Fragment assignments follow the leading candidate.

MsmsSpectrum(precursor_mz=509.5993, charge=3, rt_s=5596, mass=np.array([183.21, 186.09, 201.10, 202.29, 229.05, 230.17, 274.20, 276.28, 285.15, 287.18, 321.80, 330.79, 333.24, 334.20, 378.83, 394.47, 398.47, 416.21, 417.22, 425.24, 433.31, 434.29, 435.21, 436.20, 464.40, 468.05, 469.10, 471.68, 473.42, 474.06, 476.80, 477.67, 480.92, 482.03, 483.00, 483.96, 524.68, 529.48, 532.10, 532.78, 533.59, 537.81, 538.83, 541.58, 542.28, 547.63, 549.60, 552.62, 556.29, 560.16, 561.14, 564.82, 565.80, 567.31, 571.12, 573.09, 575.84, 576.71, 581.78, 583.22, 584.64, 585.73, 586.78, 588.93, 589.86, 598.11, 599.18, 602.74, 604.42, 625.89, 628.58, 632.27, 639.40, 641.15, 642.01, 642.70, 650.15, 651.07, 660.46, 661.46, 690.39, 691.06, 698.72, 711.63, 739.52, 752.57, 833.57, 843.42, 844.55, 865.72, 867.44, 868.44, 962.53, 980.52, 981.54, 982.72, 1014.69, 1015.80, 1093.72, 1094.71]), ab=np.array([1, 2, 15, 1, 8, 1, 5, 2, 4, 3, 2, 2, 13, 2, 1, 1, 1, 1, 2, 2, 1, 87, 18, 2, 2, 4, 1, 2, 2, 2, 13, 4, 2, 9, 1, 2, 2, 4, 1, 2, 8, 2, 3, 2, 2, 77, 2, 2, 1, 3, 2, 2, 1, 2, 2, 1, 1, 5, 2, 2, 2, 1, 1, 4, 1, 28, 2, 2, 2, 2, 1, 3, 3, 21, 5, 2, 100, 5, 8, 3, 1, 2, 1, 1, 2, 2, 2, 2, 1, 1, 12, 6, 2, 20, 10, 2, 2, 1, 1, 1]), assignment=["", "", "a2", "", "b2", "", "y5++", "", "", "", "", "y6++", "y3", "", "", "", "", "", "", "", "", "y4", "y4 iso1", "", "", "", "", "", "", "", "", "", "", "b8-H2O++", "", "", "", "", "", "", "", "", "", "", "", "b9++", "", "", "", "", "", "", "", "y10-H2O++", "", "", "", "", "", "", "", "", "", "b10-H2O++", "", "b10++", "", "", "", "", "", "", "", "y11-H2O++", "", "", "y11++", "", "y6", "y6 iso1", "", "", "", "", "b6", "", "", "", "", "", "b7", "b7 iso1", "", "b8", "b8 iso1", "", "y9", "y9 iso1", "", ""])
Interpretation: DLFHPEQLITGKE
Probability: 99%
Modified residues: none
Error: -1.0 ppm
Bond coverage: 7 of 12
Protein match: Tubulin alpha-2 chain (tub1, P04689)
Residues: 85-97
Organism: Schizosaccharomyces pombe
Precursor neutral mass: 1525.776 Da
Order not fixed by the main ion series: D1-L2, F3-H4, P5-E6, G11-E13

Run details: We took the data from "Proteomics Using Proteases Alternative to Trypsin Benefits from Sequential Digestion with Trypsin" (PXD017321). Sample: Schizosaccharomyces pombe OY26. Sample conditions: strain: oy26; material: whole cell lysate; extract: in-gel digest with AspN. The proteins underwent Asp-N digestion. Instrument: LTQ Orbitrap Elite, CID. The fragment scans are low resolution (about ±0.5 m/z).